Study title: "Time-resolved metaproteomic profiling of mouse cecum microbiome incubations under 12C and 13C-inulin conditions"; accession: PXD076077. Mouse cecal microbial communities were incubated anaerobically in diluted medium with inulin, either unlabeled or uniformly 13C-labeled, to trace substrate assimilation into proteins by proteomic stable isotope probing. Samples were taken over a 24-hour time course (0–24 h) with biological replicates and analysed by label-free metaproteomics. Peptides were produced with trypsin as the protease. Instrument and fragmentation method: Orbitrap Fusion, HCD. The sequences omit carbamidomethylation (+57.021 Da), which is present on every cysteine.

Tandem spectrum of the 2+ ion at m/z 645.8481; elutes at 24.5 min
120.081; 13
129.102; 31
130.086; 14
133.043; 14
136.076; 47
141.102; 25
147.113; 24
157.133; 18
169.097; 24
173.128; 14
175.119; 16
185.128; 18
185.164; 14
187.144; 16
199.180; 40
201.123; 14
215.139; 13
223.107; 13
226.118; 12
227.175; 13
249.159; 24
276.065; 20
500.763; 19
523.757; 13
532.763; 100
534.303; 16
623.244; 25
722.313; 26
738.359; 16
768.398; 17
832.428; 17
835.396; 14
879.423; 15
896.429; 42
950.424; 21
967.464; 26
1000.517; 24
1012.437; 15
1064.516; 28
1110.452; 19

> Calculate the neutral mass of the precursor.
1289.682 Da, found by subtracting 1.00728 from the m/z and multiplying the difference by 2.

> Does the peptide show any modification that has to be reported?
Yes. To report: oxidation on M8.

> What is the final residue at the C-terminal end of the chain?
It is arginine (R).

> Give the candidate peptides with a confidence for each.
* IIPAGTGM[+15.9949]PVYR - firm

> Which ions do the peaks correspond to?
y1 at 175.119, y4 at 534.303, y6 at 738.359, y8 at 896.429, y9 at 967.464, y10 at 1064.516, y10^2 at 532.763, b2 at 227.175, y8-CH4SO at 832.428, y10-CH4SO at 1000.517, y10-CH4SO^2 at 500.763, y10-H2O^2 at 523.757, a2 at 199.180, internal PA-CO at 141.102, internal PA at 169.097, internal PAG at 226.118, imm(Y) at 136.076

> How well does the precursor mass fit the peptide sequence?
Expected m/z 645.8474; deviation +1.1 ppm.

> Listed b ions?
b2.

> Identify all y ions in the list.
y1, y4, y6, y8, y9 and y10.